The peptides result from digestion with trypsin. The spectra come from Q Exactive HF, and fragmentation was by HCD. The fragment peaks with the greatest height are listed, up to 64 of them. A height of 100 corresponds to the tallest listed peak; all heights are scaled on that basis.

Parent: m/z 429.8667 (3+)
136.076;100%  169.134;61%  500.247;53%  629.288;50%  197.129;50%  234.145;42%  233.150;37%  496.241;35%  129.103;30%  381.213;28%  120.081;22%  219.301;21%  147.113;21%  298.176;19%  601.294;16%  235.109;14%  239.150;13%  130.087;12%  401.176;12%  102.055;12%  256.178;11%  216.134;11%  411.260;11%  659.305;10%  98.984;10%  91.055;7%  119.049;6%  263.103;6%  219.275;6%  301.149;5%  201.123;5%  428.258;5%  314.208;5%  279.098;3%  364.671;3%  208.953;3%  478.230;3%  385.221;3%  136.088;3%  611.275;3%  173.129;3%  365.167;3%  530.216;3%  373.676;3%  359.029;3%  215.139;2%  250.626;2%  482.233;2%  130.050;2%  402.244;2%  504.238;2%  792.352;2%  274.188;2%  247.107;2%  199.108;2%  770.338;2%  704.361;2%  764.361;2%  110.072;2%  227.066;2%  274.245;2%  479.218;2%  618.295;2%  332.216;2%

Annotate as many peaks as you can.
immonium Y 136.08, b4 500.25, b5 629.29, y2 234.15, y4 496.24, y1-H2O 129.10, y3 381.21, b2-NH3++ 120.08, y1 147.11, a5 601.29, int(FS) 235.11, b2-NH3 239.15, y1-NH3 130.09, int(RED) 401.18, immonium E 102.06, b2 256.18, y2-H2O 216.13, y5 659.31, int(DF) 263.10, int(YD) 279.10, y4-H2O 478.23, b3 385.22, b5-H2O 611.28, b4++ 250.63, b4-H2O 482.23, b6 792.35, y6-H2O 770.34, a6 764.36, y4-NH3 479.22

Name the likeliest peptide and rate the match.
VREDEYDFSK - confident

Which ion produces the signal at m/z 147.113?
Identity of m/z 147.113: y1 - the last residue (K), charge 1+.

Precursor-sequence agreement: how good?
A theoretical m/z of 429.8666 puts the error at +0.3 ppm.

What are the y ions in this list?
y1, y2, y3, y4 and y5.

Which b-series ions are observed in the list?
b2, b3, b4, b5 and b6.